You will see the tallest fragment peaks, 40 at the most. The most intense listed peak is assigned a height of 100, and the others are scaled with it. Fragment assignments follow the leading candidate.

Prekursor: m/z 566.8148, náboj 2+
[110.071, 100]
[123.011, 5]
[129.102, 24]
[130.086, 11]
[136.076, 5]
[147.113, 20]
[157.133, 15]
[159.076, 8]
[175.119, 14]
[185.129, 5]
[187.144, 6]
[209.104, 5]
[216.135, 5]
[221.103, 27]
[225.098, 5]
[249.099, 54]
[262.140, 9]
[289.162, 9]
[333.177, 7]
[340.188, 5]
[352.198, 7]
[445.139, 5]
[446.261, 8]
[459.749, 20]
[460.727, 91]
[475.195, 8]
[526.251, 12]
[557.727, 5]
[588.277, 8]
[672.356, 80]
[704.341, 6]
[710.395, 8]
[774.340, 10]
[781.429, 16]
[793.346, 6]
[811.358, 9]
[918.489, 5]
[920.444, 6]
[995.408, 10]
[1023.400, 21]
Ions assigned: 175.12 [y1]; 710.40 [y6]; 781.43 [y7]; 918.49 [y8]; 459.75 [y8²⁺]; 352.20 [b3]; 187.14 [a2]; 110.07 [imm(H)]
Peptide call: TLHAEVAVHR, probability 90%
Modified residues: none
Share of listed intensity explained: 26%
Bonds covered: 4 of 9
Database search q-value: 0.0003
From protein: MBL fold metallo-hydrolase (GQ588_08910, A0A857DIV8)
Protein's organism: Dehalobacter restrictus
Residues whose order the peaks leave open: T1-L2, E5-H9

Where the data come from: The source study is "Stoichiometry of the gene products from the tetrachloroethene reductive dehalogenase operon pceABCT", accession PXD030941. This one is from Dehalobacter restrictus. Protease used: trypsin. Recorded with HCD fragmentation (instrument: Orbitrap Exploris 480).